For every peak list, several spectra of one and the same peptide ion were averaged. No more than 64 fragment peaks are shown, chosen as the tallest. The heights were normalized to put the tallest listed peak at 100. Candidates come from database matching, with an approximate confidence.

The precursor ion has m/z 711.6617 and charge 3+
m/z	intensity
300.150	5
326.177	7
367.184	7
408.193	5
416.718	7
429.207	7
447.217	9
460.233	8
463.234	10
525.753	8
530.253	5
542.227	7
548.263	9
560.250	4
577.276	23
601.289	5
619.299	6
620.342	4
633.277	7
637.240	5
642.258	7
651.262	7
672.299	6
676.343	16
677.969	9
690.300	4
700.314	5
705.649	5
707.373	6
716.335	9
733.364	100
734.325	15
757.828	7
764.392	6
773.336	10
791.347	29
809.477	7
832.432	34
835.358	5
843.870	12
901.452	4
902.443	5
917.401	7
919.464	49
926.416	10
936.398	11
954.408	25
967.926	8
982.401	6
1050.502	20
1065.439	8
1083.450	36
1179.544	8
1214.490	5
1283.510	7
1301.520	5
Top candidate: TPTFTADGYEMSVGVNHLGH
Assignment confidence: almost certain, 98%
Modifications: none
Elemental formula: C93H137N25O31S
Calculated monoisotopic mass: 2131.9633 Da
Matched intensity: 89%
Residues whose order the peaks leave open: L18-H20
Fragment ions: 300.150 [b3+], 326.177 [y3+], 367.184 [y7++], 408.193 [int GVNH], 416.718 [y8++], 429.207 [b4-H2O+], 447.217 [b4+], 460.233 [y9++], 463.234 [y4+], 525.753 [y10++], 530.253 [b5-H2O+], 548.263 [b5+], 560.250 [y5-NH3+], 577.276 [y5+], 601.289 [b6-H2O+], 619.299 [b6+], 633.277 [int PTFTAD], 676.343 [y6+], 677.969 [y19+++], 700.314 [y13++], 705.649 [parent-H2O+++], 733.364 [y7+], 734.325 [b7+], 757.828 [y14++], 773.336 [b8-H2O+], 791.347 [b8+], 832.432 [y8+], 835.358 [y16-NH3++], 843.870 [y16++], 901.452 [y9-H2O+], 902.443 [y9-NH3+], 917.401 [y17++], 919.464 [y9+], 926.416 [a9+], 936.398 [b9-H2O+], 954.408 [b9+], 967.926 [y18++], 1050.502 [y10+], 1065.439 [b10-H2O+], 1083.450 [b10+], 1179.544 [y11+], 1214.490 [b11+], 1283.510 [b12-H2O+], 1301.520 [b12+]

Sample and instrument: Sampled organism(s): Zea mays. Dissociation method: CID.